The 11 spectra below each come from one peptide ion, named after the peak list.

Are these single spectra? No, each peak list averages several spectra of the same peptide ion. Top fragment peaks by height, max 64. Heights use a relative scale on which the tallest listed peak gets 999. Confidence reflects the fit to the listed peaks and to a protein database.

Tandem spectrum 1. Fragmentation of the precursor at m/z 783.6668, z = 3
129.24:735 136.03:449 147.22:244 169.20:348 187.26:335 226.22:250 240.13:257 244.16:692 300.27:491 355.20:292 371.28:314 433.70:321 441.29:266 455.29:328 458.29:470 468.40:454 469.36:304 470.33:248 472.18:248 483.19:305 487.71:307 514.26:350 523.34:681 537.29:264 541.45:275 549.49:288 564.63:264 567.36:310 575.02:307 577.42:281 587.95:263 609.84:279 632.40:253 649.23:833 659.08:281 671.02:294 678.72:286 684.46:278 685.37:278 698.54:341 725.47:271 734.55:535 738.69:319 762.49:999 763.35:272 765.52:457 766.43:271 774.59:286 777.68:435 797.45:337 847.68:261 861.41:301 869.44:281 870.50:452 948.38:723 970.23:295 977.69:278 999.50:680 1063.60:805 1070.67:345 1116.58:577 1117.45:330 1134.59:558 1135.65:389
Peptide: MDTDDAPSDPAVASDVNM(ox)QEPK
Confidence: 90%
Calculated mass: 2347.9784 Da
Backbone bonds with an ion: 9 of 21
Order not shown by the fragments: M1-A6, P7-D9, P10-A11, S14-D15, N17-E20
Explained peaks: y1-H2O+ 129.24 | y1+ 147.22 | y2-H2O+ 226.22 | y2+ 244.16 | y3-H2O+ 355.20 | b6+ 649.23 | y6+ 762.49 | y6+ 13C 763.35 | y7+ 861.41 | b9+ 948.38 | y9+ 1063.60 | b11+ 1116.58 | b11+ 13C 1117.45 | y10+ 1134.59 | y10+ 13C 1135.65

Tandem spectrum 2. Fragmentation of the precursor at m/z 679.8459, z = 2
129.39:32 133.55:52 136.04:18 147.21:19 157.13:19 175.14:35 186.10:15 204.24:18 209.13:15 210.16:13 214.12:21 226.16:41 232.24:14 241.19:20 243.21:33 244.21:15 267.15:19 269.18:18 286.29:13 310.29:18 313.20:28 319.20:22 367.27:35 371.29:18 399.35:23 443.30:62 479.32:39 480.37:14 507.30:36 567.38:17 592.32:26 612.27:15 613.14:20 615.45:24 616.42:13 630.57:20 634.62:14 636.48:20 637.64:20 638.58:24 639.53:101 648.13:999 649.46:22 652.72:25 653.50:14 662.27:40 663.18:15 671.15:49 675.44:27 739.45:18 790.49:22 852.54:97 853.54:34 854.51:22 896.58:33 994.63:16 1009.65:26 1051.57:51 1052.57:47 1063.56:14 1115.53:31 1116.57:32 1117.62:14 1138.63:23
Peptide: REIPALGDANM(ox)R
Confidence: 90%
Calculated mass: 1357.6772 Da
Backbone bonds with an ion: 3 of 11
Order not shown by the fragments: R1-I3, P4-D8, A9-M11
Explained peaks: y1+ 175.14 | b3+ 399.35 | b4-NH3+ 479.32 | b4-NH3+ 13C 480.37 | y4+ 507.30 | b8+ 852.54 | b8+ 13C 853.54 | a10+ 1009.65

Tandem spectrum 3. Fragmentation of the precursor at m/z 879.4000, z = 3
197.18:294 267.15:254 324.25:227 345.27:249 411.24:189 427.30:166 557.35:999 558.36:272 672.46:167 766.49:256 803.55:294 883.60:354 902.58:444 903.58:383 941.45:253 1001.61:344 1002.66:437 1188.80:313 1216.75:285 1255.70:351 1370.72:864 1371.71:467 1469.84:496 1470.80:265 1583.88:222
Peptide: LM(ox)FEDEC(cam)ILVDEQDNVIGHESK
Confidence: 90%
Calculated mass: 2635.1782 Da
Backbone bonds with an ion: 7 of 21
Order not shown by the fragments: L1-M2, F3-C7, E12-D14, N15-I17, G18-K22
Explained peaks: y3-H2O+ 345.27 | y5+ 557.35 | y5+ 13C 558.36 | y8+ 883.60 | b7+ 941.45 | y20++ 1188.80 | y11+ 1255.70 | y12+ 1370.72 | y12+ 13C 1371.71 | y13+ 1469.84 | y13+ 13C 1470.80

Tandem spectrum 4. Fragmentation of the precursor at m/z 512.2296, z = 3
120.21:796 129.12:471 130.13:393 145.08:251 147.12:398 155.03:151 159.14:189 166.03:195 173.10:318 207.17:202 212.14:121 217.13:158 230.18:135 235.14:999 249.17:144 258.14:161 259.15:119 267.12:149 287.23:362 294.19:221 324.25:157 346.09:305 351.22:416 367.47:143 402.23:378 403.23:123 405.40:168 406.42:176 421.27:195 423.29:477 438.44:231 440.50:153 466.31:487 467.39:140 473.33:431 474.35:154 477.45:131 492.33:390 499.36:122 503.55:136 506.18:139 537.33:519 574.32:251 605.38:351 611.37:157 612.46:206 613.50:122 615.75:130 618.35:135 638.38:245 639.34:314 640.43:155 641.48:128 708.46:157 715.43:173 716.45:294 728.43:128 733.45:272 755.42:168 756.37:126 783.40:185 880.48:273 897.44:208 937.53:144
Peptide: PHWAFSGNTADGM(ox)K
Confidence: 99%
Calculated mass: 1533.6671 Da
Backbone bonds with an ion: 12 of 13
Order not shown by the fragments: P1-H2
Explained peaks: imm. F 120.21 | y1-H2O+ 129.12 | y1+ 147.12 | imm. W 159.14 | a2+ 207.17 | b2-H2O+ 217.13 | b2+ 235.14 | y2+ 294.19 | y3+ 351.22 | y8++ 405.40 | b3+ 421.27 | y4+ 466.31 | y4+ 13C 467.39 | b4+ 492.33 | y5+ 537.33 | a5+ 611.37 | b12-H2O++ 612.46 | y6+ 638.38 | b5+ 639.34 | b5+ 13C 640.43 | b7+ 783.40 | b8+ 897.44

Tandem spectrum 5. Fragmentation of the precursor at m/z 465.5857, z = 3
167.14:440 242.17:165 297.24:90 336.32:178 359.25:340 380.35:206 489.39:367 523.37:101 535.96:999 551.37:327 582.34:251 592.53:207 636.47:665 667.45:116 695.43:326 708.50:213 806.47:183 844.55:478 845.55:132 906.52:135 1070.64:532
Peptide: PNLPEHAFLQTK
Confidence: 90%
Calculated mass: 1393.7354 Da
Backbone bonds with an ion: 5 of 11
Order not shown by the fragments: P1-N2, P4-E5, H6-A7, L9-K12
Explained peaks: a3+ 297.24 | y3-NH3+ 359.25 | b7++ 380.35 | y4+ 489.39 | a5+ 523.37 | y9++ 535.96 | b5+ 551.37 | y10++ 592.53 | y5+ 636.47 | y7+ 844.55 | y7+ 13C 845.55 | b8+ 906.52 | y9+ 1070.64

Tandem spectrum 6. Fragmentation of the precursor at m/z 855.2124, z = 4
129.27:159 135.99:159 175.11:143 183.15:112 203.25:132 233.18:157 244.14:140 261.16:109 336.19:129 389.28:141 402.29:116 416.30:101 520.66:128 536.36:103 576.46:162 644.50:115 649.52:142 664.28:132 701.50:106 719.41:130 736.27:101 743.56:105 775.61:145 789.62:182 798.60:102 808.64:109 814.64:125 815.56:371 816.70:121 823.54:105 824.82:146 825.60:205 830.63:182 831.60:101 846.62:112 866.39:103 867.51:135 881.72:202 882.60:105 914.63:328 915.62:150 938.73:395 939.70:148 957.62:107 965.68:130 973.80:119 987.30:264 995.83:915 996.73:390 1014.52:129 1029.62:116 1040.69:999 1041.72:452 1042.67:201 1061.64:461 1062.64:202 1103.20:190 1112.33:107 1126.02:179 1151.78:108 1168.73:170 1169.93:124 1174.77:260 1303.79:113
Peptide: LVYHSATSSAGPLHGVALNNPYQPLSVIDLKR
Confidence: 99%
Calculated mass: 3416.8205 Da
Backbone bonds with an ion: 12 of 31
Order not shown by the fragments: L1-A6, T7-V16, A17-L18, P21-Y22, P24-L25, I28-D29, L30-K31
Explained peaks: imm. Y 135.99 | y1+ 175.11 | b6++ 336.19 | y3+ 416.30 | y5+ 644.50 | b20+++ 664.28 | y6+ 743.56 | b16++ 789.62 | b17++ or y23+++ 824.82 | y7+ 830.63 | y7+ 13C 831.60 | b18++ 881.72 | b19++ 938.73 | b20++ 995.83 | y9+ 1040.69 | y9+ 13C 1041.72 | b22++ 1126.02 | y10-NH3+ 1151.78 | y10+ 1168.73

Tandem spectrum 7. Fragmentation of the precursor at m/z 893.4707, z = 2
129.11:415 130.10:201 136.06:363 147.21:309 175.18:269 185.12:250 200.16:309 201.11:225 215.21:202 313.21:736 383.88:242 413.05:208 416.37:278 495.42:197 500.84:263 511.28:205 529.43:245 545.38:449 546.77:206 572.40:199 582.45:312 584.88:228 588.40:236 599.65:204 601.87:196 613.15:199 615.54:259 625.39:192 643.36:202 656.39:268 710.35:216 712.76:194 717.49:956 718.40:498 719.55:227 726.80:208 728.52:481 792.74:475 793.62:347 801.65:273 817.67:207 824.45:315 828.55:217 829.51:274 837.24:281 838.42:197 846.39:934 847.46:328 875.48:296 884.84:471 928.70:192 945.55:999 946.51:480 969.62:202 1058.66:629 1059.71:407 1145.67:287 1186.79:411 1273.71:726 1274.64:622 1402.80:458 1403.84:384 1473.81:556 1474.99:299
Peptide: LAQAESQIVEGDELRK
Confidence: 99%
Calculated mass: 1784.9268 Da
Backbone bonds with an ion: 13 of 15
Order not shown by the fragments: G11-D12, L14-R15
Explained peaks: y1-H2O+ 129.11 | y1+ 147.21 | b2+ 185.12 | b3+ 313.21 | y3+ 416.37 | b5-H2O+ 495.42 | y4+ 545.38 | a6+ 572.40 | b6-H2O+ 582.45 | y10-H2O++ 584.88 | y5-NH3+ 643.36 | b7-H2O+ 710.35 | y6+ 717.49 | y6+ 13C 718.40 | b7+ 728.52 | y14++ 801.65 | b8-NH3+ 824.45 | y7-NH3+ 829.51 | y15++ 837.24 | y7+ 846.39 | y7+ 13C 847.46 | precursor-H2O++ 884.84 | y8+ 945.55 | y8+ 13C 946.51 | y9+ 1058.66 | y9+ 13C 1059.71 | y10+ 1186.79 | y11+ 1273.71 | y11+ 13C 1274.64 | y12+ 1402.80 | y12+ 13C 1403.84 | y13+ 1473.81 | y13+ 13C 1474.99

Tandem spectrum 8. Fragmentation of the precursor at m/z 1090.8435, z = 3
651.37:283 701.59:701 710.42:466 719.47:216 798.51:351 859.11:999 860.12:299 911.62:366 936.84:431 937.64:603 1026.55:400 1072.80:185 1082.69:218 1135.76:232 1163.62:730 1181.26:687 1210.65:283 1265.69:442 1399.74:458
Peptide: NYRFEQPVETHWEGVSTLADLFEQSC(cam)K
Confidence: 90%
Calculated mass: 3269.5088 Da
Backbone bonds with an ion: 10 of 26
Order not shown by the fragments: N1-E5, Q6-E9, T10-H11, W12-E13, G14-V15, S16-T17, L18-A19, E23-K27
Explained peaks: y5+ 651.37 | b11++ 701.59 | b5+ 710.42 | b18-H2O+++ 719.47 | y6+ 798.51 | b13++ 859.11 | y7+ 911.62 | b15++ 936.84 | y8+ 1026.55 | b9+ 1163.62 | y10+ 1210.65

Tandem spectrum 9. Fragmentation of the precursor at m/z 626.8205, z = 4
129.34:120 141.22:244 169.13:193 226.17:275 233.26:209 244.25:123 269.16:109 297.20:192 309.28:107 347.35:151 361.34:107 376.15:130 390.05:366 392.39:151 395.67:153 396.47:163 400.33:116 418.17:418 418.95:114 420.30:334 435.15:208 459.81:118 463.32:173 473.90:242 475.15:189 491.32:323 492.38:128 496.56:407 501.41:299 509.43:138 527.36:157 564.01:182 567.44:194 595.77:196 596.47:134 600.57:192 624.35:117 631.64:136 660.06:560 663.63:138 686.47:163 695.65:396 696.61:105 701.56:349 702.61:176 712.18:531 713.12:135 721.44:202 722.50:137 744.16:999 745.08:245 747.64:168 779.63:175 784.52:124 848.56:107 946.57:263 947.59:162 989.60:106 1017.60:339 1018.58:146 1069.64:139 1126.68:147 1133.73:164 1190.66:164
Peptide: LFEHPPPQ(deam)APAGAGPSTM(ox)TVTRPK
Confidence: 99%
Calculated mass: 2503.2529 Da
Backbone bonds with an ion: 16 of 23
Order not shown by the fragments: L1-H4, P7-Q8, P15-T17, P23-K24
Explained peaks: a2+ 233.26 | y2+ 244.25 | b6++ 361.34 | y3+ 400.33 | y15+++ 496.56 | y4+ 501.41 | b4+ 527.36 | y10++ 567.44 | y5+ 600.57 | b5+ 624.35 | y12++ 631.64 | y13++ 660.06 | b14++ or y14-H2O++ 686.47 | y14++ 695.65 | y6+ 701.56 | y6+ 13C 702.61 | b6+ 721.44 | y15++ 744.16 | y16++ 779.63 | y7+ 848.56 | y20++ 989.60 | y10+ 1133.73 | y11+ 1190.66

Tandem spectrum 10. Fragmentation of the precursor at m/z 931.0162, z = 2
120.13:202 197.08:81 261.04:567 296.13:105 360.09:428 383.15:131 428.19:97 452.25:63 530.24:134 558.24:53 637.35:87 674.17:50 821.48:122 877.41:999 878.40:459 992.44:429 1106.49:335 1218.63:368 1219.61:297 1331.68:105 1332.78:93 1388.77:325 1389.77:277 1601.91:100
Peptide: LM(ox)VLGLLLDGPAYSAGVR
Confidence: 90%
Calculated mass: 1860.0179 Da
Backbone bonds with an ion: 7 of 17
Order not shown by the fragments: L1-M2, G10-R18
Explained peaks: b2+ 261.04 | b3+ 360.09 | b5+ 530.24 | y9+ 877.41 | y9+ 13C 878.40 | y10+ 992.44 | y12+ 1218.63 | y12+ 13C 1219.61 | y13+ 1331.68 | y13+ 13C 1332.78 | y14+ 1388.77 | y14+ 13C 1389.77

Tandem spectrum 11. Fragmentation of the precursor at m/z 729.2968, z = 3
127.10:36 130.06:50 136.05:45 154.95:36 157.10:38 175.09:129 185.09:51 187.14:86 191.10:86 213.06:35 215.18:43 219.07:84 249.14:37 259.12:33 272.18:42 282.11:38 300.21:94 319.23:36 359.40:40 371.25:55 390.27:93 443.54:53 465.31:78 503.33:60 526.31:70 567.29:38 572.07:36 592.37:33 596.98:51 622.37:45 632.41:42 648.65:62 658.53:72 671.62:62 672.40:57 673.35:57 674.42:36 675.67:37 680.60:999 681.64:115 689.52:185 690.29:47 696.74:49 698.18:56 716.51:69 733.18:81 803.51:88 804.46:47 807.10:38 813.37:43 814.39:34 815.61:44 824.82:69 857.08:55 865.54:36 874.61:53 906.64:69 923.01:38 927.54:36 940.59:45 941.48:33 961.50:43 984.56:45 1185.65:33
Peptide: M(ox)ASGNFS(ph)PDDQHNWIASGR
Confidence: 85%
Lower-ranked matches: M(ox)AS(ph)GNFSPDDQHNWIASGR 10%
Calculated mass: 2184.8684 Da
Backbone bonds with an ion: 9 of 18
Order not shown by the fragments: S3-D9, D10-Q11, N13-W14, S17-G18
Explained peaks (first sequence): y1+ 175.09 | a2+ 191.10 | y2-NH3+ 215.18 | b2+ 219.07 | y3+ 319.23 | y4+ 390.27 | y5+ 503.33 | y10++ 592.37 | y18+++ 680.60 | y6+ or y12-H2O++ 689.52 | y13-H3PO4++ 733.18 | y7+ 803.51 | y7+ 13C 804.46 | y8+ 940.59 | y8+ 13C 941.48 | y17++ 984.56

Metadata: The sample was prepared from Zea mays. Ions fragmented via HCD. Low-resolution MS/MS; allow 0.5 m/z on fragment masses.